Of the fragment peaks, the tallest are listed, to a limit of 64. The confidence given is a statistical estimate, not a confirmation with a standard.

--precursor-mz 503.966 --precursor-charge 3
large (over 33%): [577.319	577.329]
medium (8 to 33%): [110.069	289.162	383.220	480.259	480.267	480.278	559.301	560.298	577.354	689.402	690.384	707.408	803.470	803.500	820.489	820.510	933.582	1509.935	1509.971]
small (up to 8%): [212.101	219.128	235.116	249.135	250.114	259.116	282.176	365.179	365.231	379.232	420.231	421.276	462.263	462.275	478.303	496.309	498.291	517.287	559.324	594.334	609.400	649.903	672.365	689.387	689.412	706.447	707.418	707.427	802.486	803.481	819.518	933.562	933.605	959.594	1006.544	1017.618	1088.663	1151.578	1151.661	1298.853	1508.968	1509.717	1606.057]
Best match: NPPLATILIPPHAR
Est. probability: 0.99
Other possibilities: none in contention
Mods: none; Elemental formula: C70H116N20O17; Theoretical neutral mass: 1508.8827 Da; Cleavages seen: 9 of 13; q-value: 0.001; Precursor neutral mass: 1508.876 Da; Order taken from the database: N1-P2, P3-L4, H12-R14
Identified fragments:
110.069  Imm-H
212.101  b2
235.116  internal-PH
282.176  internal-PLA
289.162  y5^2+
379.232  internal-PPLA
383.220  y3
421.276  internal-LIPP
462.263  y4-18
480.267  y4
480.278  internal-PPLAT
496.309  internal-PLATI
498.291  parent-17^3+
560.298  y5-17
577.319  y5
594.334  b6
609.400  internal-PLATIL
649.903  y12^2+
689.402  b7-18
689.412  y13-18^2+
690.384  y6
707.408  b7
802.486  b8-18
803.470  b8-17
803.481  y7
820.489  b8
933.582  b9
1017.618  y9
1088.663  y10

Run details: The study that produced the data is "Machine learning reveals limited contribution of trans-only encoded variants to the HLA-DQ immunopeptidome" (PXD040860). Sample source (organism): Homo sapiens. Sample conditions: run type: fraction series; strain: IHW09060; material: HLA-homozygous B lymphoblastoid cells; medium: RPMI with 15% fetal bovine serum and sodium pyruvate; extract: HLA-DQ-bound peptides (SPVL3 antibody affinity eluate); fraction: RP-HPLC fraction 22. A protease was not used on the sample before the peptides were measured. MS/MS acquired on TripleTOF 5600.